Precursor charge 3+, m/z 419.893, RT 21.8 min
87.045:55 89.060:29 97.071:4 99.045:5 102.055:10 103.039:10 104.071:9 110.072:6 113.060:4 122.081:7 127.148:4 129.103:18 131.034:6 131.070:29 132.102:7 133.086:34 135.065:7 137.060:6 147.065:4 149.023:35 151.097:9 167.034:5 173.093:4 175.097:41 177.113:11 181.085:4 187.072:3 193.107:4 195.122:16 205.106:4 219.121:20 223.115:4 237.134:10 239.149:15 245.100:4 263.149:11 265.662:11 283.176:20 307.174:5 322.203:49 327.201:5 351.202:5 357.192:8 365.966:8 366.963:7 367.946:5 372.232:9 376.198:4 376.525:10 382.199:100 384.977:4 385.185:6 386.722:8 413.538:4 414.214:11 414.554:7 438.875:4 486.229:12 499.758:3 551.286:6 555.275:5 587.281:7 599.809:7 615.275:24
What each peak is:
322.203,y5²⁺
615.275,b5
486.229,b4
414.214,prec-NH3³⁺
102.055,E immonium
386.722,y6²⁺
357.192,b3
132.102,y1
587.281,a5
135.065,b2-NH3²⁺
551.286,y9²⁺
555.275,b9-NH3²⁺
499.758,b8²⁺
Candidate: REAEEARRQL
Confidence: 99%
PTMs: none
Formula: C50H88N20O18
Protein match: Rho guanine nucleotide exchange factor 2 (ARHGEF2, Q92974)
Order not fixed by the main ion series: E2-A3, A6-R8

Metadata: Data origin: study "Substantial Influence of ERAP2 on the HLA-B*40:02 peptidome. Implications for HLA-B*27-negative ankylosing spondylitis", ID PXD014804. Sample organism: Homo sapiens. Sample details: strain: HMy2.C1R transfected with HLA-B*40:02; material: B lymphoblastoid cells; extract: HLA class I-bound peptides (W6/32 immunoaffinity, acid elution). No protease was added before measurement. Mass spectrometer Q Exactive, fragmentation HCD.